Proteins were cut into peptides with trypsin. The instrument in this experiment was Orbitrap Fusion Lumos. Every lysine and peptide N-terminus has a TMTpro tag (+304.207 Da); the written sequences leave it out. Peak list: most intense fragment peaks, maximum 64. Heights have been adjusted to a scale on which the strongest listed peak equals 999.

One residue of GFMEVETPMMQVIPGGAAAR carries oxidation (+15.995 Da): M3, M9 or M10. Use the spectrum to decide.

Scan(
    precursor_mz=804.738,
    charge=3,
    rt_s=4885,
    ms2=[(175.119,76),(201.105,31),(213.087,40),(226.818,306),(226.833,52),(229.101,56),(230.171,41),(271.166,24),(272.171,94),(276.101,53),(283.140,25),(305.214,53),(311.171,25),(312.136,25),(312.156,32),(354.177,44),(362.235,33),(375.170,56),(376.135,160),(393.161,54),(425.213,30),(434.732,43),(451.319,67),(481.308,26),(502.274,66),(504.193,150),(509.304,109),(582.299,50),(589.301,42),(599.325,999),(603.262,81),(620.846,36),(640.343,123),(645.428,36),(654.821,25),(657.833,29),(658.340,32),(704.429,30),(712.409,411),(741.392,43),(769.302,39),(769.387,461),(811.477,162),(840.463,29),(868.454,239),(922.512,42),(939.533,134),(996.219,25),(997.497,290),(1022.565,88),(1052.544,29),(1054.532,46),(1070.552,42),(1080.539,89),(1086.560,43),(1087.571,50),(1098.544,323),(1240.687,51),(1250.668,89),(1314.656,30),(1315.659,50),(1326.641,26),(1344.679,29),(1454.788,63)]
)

GFMEVETPMM[+15.9949]QVIPGGAAAR, with M10 as the site. Agreement with y11 at 1086.560 and b9 at 1326.641 is found for M10 but not for M9. Placement on M10 fits b4 at 769.387, b6 at 997.497 and b7 at 1098.544; placement on M3 does not.

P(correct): 0.95
What each peak is:
* 175.12 = y1
* 502.27 = y6
* 599.33 = y7
* 712.41 = y8
* 811.48 = y9
* 939.53 = y10
* 1086.56 = y11
* 1314.66 = y13
* 657.83 = y13++
* 362.24 = b1
* 509.30 = b2
* 640.34 = b3
* 769.39 = b4
* 868.45 = b5
* 997.50 = b6
* 1098.54 = b7
* 1326.64 = b9
* 582.30 = y7-NH3
* 922.51 = y10-NH3
* 1022.57 = y11-CH4SO
* 1250.67 = y13-CH4SO
* 1080.54 = b7-H2O
* 481.31 = a2
* 741.39 = a4
* 840.46 = a5
* 1070.55 = a7
* 201.11 = int PM-CO
* 229.10 = int PM
* 276.10 = int M[+15.9949]Q
* 283.14 = int PGGA
* 354.18 = int PGGAA
* 375.17 = int M[+15.9949]QV
* 376.14 = int PMM[+15.9949]
* 425.21 = int PGGAAA
* 504.19 = int PMM[+15.9949]Q
* 603.26 = int PMM[+15.9949]QV
* 305.21 = intact tag
* 658.34 = y13++ isotope
* 1087.57 = y11 isotope